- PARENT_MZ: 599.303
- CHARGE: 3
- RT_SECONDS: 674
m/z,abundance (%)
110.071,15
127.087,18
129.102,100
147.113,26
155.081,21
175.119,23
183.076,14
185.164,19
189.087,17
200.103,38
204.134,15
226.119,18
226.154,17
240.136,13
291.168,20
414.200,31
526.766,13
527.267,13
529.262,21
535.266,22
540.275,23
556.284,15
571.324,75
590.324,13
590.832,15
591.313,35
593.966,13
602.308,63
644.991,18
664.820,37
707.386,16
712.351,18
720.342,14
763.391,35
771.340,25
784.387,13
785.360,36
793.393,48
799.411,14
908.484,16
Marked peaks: none made
Peptide: unknown
Measured neutral mass: 1794.887 Da

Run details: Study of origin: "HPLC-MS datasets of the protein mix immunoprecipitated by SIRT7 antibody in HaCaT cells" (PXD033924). The sample was obtained from Homo sapiens. Experimental condition: strain: HaCaT; material: keratinocyte cell lysate; medium: DMEM with 10% fetal bovine serum. Proteins were proteolysed with trypsin. MS2 spectra: HCD, acquired on Orbitrap Fusion.